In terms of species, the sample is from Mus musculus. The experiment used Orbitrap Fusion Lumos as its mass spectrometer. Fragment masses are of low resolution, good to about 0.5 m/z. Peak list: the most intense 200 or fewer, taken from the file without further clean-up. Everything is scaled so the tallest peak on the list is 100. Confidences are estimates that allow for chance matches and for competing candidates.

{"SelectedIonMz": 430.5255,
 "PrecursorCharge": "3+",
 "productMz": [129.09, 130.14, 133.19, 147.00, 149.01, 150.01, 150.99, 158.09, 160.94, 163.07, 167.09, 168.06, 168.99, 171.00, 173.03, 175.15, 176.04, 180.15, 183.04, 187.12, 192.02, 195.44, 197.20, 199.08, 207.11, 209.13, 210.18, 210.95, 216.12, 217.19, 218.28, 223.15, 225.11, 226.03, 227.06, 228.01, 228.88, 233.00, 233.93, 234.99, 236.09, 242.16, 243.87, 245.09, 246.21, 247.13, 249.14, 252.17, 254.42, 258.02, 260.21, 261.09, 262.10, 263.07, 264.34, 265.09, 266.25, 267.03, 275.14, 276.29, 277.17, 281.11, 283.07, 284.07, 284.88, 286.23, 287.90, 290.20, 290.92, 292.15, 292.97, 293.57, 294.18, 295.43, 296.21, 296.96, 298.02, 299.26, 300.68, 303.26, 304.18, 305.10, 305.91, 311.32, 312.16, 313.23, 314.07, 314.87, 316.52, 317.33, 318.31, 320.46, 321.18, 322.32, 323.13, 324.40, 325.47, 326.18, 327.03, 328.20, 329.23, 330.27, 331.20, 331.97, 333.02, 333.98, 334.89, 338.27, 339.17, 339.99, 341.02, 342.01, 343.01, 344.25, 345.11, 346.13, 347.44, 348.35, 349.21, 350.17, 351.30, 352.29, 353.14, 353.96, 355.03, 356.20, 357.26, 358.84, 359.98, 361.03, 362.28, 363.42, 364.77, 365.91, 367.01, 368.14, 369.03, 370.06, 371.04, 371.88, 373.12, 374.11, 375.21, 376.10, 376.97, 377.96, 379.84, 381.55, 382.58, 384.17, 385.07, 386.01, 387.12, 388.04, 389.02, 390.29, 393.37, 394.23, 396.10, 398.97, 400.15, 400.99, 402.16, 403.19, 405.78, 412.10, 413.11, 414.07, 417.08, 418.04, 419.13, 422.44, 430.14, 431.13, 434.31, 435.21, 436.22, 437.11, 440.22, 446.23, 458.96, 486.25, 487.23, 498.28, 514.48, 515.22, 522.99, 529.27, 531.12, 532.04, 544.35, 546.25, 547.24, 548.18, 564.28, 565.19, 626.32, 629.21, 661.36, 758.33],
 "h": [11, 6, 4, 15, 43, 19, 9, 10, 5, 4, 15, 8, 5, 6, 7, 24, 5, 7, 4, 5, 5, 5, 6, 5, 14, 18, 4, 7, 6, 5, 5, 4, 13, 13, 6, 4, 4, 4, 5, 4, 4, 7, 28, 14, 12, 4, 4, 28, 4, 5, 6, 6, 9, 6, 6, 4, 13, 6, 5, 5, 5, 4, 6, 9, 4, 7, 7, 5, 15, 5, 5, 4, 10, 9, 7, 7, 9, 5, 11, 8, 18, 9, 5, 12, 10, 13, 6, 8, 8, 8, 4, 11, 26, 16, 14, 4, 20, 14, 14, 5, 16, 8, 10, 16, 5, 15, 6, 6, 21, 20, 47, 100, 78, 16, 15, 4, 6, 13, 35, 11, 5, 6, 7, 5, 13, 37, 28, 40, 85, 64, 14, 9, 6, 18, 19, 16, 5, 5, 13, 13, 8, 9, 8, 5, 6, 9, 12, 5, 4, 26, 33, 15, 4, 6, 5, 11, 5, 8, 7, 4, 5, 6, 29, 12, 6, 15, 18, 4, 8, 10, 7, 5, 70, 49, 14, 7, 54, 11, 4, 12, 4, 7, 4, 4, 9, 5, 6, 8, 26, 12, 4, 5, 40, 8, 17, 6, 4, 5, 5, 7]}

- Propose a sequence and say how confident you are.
  LNHS[Phospho]PPQSSSR - 0.85; alternatively RPT[Phospho]PPENGGER - 0.10

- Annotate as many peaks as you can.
  y1 = 175.15 | y2 = 262.10 | y6²⁺ or y3-H2O = 331.20 | y3 = 349.21 | y3 iso1 = 350.17 | y7²⁺ = 379.84 | y4 = 436.22 | y4 iso1 = 437.11 | y5 = 564.28 | y5 iso1 = 565.19 | y6 = 661.36

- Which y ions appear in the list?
  y1, y2, y3, y4, y5, y6 and y7.